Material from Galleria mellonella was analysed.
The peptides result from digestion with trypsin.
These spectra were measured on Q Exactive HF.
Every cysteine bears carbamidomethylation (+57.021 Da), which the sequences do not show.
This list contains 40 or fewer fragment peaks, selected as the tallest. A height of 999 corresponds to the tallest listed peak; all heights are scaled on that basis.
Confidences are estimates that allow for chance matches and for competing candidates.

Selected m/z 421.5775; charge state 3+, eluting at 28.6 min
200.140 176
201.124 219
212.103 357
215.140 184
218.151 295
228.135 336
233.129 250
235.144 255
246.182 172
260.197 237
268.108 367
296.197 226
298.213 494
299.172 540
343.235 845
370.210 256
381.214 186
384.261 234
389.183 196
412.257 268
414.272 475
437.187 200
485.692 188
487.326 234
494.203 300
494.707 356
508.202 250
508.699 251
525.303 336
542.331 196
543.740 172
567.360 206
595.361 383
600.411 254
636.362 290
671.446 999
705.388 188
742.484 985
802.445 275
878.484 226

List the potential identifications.
VVVYPYQAPVK - 99%

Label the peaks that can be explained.
y2	246.182
b3	298.213
y3	343.235
int PYQ	389.183
y4	414.272
y5-NH3	525.303
y5	542.331
y6	705.388
y7	802.445

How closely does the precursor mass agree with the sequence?
The calculated value is m/z 421.5763, and the resulting error is +2.9 ppm.

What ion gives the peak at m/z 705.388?
m/z 705.388, ion y6, the last 6 residues (YQAPVK), charge 1+.